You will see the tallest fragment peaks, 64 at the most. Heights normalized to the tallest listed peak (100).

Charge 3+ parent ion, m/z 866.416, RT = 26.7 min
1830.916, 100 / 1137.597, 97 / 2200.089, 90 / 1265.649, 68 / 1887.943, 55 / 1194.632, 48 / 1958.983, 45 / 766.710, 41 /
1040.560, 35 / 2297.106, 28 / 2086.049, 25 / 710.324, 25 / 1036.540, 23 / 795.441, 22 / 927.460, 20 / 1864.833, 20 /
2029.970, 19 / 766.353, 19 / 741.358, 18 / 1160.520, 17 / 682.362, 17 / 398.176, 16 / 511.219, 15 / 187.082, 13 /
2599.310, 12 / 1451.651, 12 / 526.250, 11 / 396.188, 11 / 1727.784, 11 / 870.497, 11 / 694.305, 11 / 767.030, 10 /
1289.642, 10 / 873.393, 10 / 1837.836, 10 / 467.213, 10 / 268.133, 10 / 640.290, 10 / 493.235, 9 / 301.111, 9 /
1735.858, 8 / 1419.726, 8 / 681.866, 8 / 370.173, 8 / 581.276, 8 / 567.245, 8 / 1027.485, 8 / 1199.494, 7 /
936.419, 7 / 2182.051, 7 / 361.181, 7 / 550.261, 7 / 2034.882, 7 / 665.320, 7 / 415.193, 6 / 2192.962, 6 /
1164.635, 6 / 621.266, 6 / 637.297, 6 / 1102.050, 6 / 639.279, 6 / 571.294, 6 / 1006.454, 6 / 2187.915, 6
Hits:
1. GEGGPP(ox)GAAGPP(ox)GGSGPAGPP(ox)GPQGVKGER (0.65)
Neutral mass: 2596.226 Da
Ion assignments: {"1830.916": "y20", "1137.597": "y11", "2200.089": "y25", "1265.649": "y13", "1887.943": "y21", "1194.632": "y12", "1958.983": "y22", "1040.560": "y10", "2297.106": "y26", "710.324": "b9", "2029.970": "y23", "1160.520": "b15-H2O", "398.176": "b5", "511.219": "b6", "396.188": "int. P(ox)GPQ", "1727.784": "b22", "870.497": "y8", "268.133": "int. GPP(ox)", "301.111": "b4", "1419.726": "y15", "681.866": "y14 2+", "370.173": "a5", "2182.051": "y25-H2O", "361.181": "y3", "621.266": "b8-H2O", "639.279": "b8"}

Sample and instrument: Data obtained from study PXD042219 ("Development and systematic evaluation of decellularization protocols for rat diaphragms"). Species: Rattus norvegicus. The study compares decellularization protocols for rat diaphragms using 1% or 0.1% sodium dodecyl sulfate or 4% sodium deoxycholate, applied by orbital shaking or retrograde perfusion through the vena cava. Decellularized matrices were assessed by DNA quantification, biomechanics, histology, electron microscopy and proteomics. enzyme=trypsin. Instrument: impact II.